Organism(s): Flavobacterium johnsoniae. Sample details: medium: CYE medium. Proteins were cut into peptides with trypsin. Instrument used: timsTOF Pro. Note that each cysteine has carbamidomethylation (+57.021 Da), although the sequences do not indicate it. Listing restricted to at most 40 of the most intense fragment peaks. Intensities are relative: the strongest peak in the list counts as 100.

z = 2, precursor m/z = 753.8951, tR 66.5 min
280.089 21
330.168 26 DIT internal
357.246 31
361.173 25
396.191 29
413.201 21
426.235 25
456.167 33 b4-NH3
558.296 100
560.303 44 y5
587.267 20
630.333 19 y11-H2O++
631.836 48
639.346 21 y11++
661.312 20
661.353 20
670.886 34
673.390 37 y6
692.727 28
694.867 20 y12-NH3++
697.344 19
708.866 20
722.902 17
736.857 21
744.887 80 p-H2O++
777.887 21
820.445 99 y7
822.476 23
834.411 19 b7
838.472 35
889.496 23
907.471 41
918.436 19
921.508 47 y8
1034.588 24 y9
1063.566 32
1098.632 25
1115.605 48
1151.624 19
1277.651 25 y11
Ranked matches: {"TQQDITFINDIAK": 0.99}
Modified residues: none; Intensity explained: 39%; Protein: DUF2490 domain-containing protein (SAMN05444388_113111, A0A1M5UDW6); Location: 108-120; Organism: Flavobacterium johnsoniae; Measured neutral mass: 1505.776 Da; Order taken from the database: T1-Q2, Q3-D4, N9-K13